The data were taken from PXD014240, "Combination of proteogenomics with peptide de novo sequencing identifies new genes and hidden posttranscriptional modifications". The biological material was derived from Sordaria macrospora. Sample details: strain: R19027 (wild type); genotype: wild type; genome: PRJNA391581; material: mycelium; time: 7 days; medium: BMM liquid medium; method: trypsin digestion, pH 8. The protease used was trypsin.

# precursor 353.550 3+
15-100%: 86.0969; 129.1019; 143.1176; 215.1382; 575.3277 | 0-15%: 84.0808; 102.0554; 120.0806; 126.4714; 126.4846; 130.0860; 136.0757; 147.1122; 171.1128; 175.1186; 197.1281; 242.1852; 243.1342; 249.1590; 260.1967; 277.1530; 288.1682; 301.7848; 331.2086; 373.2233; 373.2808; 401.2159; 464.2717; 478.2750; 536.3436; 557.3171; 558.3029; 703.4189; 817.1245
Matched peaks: y1 +R 175.1186, y3 +GV 331.2086, y4 +F 478.2750, y5 +P 575.3277, y5++ 288.1682, y6 +K 703.4189, b2 +LE 243.1342, y5-NH3 558.3029, y8-H2O++ 464.2717, a2 215.1382, LK internal 242.1852, KPF internal 373.2233, PFGV internal 401.2159, imm. K-NH3 84.0808, imm. L/I 86.0969, imm. E 102.0554, imm. F 120.0806
Leading candidate: LELKPFGVR (firm, 99%)
Matched intensity: 61%
Cleavages seen: 6 of 8
Neutral mass: 1057.628 Da
Stretches of unproven order: L1-E2, G7-V8